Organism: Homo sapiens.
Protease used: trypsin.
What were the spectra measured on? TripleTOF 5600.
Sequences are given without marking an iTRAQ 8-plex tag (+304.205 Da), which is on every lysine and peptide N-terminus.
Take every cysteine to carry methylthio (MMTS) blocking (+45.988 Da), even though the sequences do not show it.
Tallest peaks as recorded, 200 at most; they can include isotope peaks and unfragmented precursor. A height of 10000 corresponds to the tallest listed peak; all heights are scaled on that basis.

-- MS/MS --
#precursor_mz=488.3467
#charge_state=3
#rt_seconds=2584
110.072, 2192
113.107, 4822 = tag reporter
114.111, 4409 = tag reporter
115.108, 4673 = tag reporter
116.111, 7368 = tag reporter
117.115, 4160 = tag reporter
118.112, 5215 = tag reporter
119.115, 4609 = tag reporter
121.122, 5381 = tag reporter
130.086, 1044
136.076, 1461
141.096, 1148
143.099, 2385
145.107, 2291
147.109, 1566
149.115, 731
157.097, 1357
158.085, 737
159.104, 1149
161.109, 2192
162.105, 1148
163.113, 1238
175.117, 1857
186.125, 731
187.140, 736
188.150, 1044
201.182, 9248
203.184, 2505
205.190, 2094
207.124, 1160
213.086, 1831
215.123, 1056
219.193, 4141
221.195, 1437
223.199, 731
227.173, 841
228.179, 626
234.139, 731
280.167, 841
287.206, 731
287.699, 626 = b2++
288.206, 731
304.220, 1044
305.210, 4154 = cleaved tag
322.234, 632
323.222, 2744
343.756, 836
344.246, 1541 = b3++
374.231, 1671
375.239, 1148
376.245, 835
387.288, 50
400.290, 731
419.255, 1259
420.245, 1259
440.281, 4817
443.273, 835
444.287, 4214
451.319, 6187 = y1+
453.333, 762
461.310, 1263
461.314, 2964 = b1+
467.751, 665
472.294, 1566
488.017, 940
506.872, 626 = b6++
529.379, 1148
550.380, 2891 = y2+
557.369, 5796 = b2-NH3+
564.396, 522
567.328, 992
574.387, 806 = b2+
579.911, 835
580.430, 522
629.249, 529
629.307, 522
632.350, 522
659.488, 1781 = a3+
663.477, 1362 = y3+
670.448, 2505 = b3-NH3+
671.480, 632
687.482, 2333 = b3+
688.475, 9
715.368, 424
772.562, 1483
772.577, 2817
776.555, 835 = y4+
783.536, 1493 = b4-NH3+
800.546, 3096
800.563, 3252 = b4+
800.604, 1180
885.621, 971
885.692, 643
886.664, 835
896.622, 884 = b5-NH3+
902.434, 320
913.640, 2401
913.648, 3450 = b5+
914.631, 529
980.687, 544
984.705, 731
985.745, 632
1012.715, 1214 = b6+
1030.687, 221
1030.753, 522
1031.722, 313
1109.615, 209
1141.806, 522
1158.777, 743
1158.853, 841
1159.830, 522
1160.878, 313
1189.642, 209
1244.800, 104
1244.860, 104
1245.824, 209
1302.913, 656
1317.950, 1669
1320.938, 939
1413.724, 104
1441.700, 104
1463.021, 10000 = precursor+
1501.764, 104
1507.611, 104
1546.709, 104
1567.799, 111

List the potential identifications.
RIILLVK, 0.99

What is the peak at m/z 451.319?
What appears at m/z 451.319 is y1+, namely the last residue (K), charge 1+.

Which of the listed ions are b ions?
b1, b2, b3, b4, b5 and b6.

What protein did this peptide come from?
6-phosphogluconate dehydrogenase, decarboxylating (PGD, P52209), residues 70 to 76.